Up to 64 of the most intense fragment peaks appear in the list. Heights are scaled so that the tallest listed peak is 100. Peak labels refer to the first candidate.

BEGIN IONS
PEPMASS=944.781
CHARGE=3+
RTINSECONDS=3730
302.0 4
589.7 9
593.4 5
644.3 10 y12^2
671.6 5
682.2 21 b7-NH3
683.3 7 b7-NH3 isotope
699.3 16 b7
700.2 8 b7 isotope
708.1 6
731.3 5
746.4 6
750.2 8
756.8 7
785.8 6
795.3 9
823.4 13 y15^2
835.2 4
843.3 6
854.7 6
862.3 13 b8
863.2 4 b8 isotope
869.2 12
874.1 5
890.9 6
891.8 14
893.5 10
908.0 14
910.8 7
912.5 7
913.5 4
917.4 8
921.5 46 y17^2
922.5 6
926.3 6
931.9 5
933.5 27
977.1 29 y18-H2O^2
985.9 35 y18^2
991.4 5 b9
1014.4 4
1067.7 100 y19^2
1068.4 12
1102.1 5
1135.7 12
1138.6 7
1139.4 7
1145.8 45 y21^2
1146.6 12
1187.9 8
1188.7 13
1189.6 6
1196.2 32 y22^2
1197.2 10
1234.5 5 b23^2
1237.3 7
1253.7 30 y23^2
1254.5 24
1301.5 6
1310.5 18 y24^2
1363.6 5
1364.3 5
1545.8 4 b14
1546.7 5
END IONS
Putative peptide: VNIDTGVYEPVDNEGTNEEALAHFAK
Probability correct: 0.90
Other contenders: none
Mods: none; Formula: C123H186N32O45; Theoretical neutral mass: 2831.3250 Da; Cleavages seen: 10 of 25; Residues the ladder does not order: V1-N2, G6-V7, P10-V11, D12-E14, G15-H23, F24-K26

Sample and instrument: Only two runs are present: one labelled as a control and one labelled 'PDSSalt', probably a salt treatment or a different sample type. Protein cleavage by trypsin. The fragments were produced by CID. Low-resolution MS/MS; allow 0.5 m/z on fragment masses.